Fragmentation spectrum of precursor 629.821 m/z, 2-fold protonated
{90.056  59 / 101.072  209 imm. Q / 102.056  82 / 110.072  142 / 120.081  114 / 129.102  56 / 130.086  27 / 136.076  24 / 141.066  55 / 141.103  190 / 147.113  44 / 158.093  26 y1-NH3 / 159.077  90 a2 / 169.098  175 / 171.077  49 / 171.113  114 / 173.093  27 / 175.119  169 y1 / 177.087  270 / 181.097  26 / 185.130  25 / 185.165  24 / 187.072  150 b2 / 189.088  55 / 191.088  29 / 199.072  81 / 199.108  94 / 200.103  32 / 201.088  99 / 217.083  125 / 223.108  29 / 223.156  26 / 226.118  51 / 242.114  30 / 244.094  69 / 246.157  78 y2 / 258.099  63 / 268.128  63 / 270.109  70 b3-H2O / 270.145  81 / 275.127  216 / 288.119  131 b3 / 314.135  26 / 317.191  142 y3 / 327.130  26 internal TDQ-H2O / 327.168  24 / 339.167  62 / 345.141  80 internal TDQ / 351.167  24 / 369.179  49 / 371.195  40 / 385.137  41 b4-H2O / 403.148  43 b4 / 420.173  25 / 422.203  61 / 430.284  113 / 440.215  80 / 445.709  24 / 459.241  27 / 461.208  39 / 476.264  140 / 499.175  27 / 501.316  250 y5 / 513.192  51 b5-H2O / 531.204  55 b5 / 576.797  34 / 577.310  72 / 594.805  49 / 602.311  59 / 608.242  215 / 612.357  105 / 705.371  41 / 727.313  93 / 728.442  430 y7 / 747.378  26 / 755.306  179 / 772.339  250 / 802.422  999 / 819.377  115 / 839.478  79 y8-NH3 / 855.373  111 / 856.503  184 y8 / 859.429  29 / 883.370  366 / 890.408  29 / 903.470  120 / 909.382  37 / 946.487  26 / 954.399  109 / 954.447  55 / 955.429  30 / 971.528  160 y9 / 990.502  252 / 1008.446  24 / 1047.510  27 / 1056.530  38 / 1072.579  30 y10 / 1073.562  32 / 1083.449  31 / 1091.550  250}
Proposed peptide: ADTDQVQALAAR
Match probability: 99%
Theoretical neutral mass: 1257.6313 Da
Intensity explained: 26%
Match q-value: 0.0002
Protein: Prephenate dehydrogenase (SRIMR7_29640, A0ABY3Z7M9)
Location: 195-206
Measured neutral mass: 1257.627 Da
Order taken from the database: A1-D2, V6-Q7, A8-L9

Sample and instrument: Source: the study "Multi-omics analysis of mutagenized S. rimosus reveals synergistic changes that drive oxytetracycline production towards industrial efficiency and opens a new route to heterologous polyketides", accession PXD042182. Sample origin: Streptomyces rimosus subsp. rimosus. Recorded for this sample: material: cells. Protein cleavage by trypsin. Analysis was carried out on Q Exactive HF. Fragment m/z values are singly charged equivalents where a charge could be assigned, and as recorded otherwise.